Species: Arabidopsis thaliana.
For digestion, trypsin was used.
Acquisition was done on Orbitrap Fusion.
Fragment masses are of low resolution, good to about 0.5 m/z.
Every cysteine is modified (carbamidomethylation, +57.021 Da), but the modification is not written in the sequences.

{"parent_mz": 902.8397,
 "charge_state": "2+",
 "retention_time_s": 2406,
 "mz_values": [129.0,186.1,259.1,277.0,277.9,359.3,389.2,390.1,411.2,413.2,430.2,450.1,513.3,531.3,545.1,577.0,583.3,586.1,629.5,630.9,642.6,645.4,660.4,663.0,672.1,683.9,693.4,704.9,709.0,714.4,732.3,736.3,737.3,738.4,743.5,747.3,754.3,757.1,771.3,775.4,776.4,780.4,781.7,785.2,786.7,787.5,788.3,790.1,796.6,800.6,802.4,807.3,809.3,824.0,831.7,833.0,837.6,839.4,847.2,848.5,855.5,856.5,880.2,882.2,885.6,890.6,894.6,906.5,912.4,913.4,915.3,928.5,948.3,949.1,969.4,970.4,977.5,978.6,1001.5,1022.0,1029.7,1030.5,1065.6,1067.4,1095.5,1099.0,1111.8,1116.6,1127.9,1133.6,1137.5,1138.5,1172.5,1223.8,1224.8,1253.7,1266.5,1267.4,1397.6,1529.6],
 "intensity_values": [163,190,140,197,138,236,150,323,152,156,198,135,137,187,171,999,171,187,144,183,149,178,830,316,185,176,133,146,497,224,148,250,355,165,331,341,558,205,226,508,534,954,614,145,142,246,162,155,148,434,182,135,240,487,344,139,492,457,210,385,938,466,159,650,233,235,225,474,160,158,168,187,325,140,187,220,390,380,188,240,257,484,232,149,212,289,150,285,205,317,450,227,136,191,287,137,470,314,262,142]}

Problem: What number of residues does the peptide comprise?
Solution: 15 residues long.

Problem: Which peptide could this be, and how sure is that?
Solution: EM(+15.99)MMECAMDEGDLAR
Assignment confidence: high

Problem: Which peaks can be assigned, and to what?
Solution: 359.3 is y(3), 531.3 is y(5), 660.4 is y(6), 775.4 is y(7), 906.5 is y(8), 977.5 is y(9), 1137.5 is y(10), 1266.5 is y(11), 1397.6 is y(12), 277.0 is b(2), 1030.5 is b(8), 259.1 is b(2)-H2O, 390.1 is b(3)-H2O, 1138.5 is y(10) iso1, 1267.4 is y(11) iso1

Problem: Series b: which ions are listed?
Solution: b2 and b8.

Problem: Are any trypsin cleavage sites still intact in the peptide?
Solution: Count: 0.

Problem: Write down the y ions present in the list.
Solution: y3, y5, y6, y7, y8, y9, y10, y11 and y12.